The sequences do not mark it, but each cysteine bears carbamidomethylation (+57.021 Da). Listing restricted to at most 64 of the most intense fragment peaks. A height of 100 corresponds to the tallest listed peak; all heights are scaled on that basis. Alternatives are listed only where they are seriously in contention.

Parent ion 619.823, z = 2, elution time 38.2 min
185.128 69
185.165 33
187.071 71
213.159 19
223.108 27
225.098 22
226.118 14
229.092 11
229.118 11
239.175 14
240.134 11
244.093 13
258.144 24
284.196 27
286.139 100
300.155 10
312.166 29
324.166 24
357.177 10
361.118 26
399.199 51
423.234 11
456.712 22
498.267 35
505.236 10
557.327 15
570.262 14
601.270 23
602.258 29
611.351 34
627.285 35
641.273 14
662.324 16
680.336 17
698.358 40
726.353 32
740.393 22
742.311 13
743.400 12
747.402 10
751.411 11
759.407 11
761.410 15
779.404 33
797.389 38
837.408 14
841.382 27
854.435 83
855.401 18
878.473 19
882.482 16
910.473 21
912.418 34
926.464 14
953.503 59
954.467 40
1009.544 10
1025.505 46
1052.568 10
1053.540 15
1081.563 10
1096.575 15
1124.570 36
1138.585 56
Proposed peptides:
- GEVVNEIVSHVG: 99%
Modifications: none; Chemical formula: C53H87N15O19; Calculated monoisotopic mass: 1237.6303 Da; Bonds covered: 8 of 11; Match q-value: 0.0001; Source protein: Adenylyl cyclase-associated protein (CTHT_0034130, G0S645); Position in protein: 529-540; Organism: Chaetomium thermophilum; Order not shown by the fragments: G1-E2, H10-G12
Peak labels:
  286.139 b3
  854.435 y8
  187.071 b2
  953.503 y9
  399.199 y4
  498.267 y5
  611.351 y6
  312.166 y3
  324.166 int(VSH)
  258.144 a3
  740.393 y7
  837.408 y8-NH3
  423.234 int(VSHV)
  357.177 int(NEI)
  1052.568 y10

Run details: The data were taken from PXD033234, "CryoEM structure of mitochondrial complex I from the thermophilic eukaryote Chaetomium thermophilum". Sample species: Thermochaetoides thermophila. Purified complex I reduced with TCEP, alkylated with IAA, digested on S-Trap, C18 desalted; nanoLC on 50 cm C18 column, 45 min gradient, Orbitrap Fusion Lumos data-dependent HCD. The sample: material: purified mitochondrial complex I. Proteins were proteolysed with trypsin. Instrument: Orbitrap Fusion Lumos (fragmentation by HCD).